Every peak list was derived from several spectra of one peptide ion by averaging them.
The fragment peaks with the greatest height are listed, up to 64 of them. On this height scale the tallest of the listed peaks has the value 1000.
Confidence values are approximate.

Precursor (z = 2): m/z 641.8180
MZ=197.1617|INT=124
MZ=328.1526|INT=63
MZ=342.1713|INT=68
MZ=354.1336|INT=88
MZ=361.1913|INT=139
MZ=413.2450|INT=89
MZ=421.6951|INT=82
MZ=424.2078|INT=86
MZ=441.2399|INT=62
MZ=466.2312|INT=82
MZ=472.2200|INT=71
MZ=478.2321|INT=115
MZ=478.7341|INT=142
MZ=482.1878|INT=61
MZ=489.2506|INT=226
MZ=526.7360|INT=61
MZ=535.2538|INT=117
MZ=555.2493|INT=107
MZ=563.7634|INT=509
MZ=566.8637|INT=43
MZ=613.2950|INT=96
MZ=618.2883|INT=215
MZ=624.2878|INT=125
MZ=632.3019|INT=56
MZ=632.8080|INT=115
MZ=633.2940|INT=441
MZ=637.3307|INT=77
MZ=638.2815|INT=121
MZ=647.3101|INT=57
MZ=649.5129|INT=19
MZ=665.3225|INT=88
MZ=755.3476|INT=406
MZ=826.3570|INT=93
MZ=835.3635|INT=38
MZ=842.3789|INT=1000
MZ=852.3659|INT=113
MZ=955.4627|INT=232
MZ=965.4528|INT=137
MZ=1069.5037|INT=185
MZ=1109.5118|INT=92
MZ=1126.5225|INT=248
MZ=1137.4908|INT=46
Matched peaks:
y2: 361.1913
y3: 489.2506
y4: 618.2883
y5: 755.3476
y6: 842.3789
y6^2: 421.6951
y7: 955.4627
y7^2: 478.2321
y8: 1069.5037
y8^2: 535.2538
y9: 1126.5225
y9^2: 563.7634
y10^2: 613.2950
b4: 328.1526
b5: 441.2399
b7: 665.3225
y3-NH3: 472.2200
y8-NH3^2: 526.7360
y9-NH3: 1109.5118
y9-NH3^2: 555.2493
b5-NH3: 424.2078
b7-H2O: 647.3101
a5: 413.2450
a7: 637.3307
prec-H2O^2: 632.8080
prec-NH3^2: 633.2940
SHE internal: 354.1336
SHEQ internal: 482.1878
Likeliest peptide: GVGNLSHEQWR
ID confidence: 0.99
Chemical formula: C55H83N19O17 | Calculated monoisotopic mass: 1281.6214 Da | Bond coverage: 9 of 10

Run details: The sample comes from Zea mays. Spectra were acquired by CID fragmentation.